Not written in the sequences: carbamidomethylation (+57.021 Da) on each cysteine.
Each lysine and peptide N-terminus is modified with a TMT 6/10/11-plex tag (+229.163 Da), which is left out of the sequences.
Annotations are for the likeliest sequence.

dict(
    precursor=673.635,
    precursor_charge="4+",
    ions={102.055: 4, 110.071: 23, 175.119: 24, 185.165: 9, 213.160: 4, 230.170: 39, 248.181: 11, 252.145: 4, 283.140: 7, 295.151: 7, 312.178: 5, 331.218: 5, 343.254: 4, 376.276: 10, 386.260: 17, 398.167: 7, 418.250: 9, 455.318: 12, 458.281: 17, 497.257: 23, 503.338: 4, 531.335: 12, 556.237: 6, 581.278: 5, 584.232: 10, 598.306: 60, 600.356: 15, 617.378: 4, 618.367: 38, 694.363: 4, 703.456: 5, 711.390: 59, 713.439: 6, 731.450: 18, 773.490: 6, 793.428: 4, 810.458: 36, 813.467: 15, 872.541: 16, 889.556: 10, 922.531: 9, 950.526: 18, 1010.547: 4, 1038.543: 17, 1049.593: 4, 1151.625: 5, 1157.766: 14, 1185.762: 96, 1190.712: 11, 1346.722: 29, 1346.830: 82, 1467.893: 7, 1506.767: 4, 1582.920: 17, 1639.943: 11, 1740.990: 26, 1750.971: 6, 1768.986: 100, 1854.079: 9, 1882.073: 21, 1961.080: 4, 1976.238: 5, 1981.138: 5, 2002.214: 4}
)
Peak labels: 1768.986 b13, 1185.762 b7, 598.306 y5, 711.390 y6, 230.170 intact tag, 618.367 b4, 810.458 y7, 1740.990 a13, 175.119 y1, 110.071 imm(H), 497.257 y4, 1882.073 b14, 731.450 b5, 1582.920 b11, 600.356 b4-H2O, 1157.766 a7, 531.335 b3, 455.318 PK internal, 1639.943 b12, 584.232 PGQDGE internal, 418.250 b2, 1854.079 a14, 185.165 IV-CO internal, 398.167 PGQD internal, 295.151 y2-NH3, 1467.893 b10, 283.140 PGQ internal, 1750.971 b13-H2O, 713.439 b5-H2O, 331.218 b1, 581.278 y5-NH3, 312.178 y2, 703.456 a5, 1981.138 b15, 1961.080 y16, 213.160 IV internal, 1506.767 y14, 102.055 imm(E), 503.338 a3, 793.428 y7-NH3, 694.363 y6-NH3
Proposed peptide: TSISIPKPGQDGEIVITGQHR
Certainty: 99%
Mods: only the fixed ones
Share of listed intensity explained: 71%
Backbone bonds with an ion: 16 of 20
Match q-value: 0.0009
Source protein: Activating signal cointegrator 1 complex subunit 1 (ASCC1, Q8N9N2)
Residues: 118-138
Organism: Homo sapiens
Measured neutral mass: 2690.511 Da
Order taken from the database: P6-K7, P8-Q10, G18-Q19

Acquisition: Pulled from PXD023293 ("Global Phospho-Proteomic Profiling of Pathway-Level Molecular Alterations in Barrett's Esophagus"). Sample species: Homo sapiens. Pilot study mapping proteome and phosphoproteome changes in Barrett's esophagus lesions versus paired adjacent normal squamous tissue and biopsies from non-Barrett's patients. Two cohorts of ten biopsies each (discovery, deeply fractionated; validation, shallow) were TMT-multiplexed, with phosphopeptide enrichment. The proteins had been digested by trypsin. The mass spectrometer used for acquisition was Q Exactive HF-X. Processing: isotope clusters collapsed and converted to charge 1; other peaks left as measured.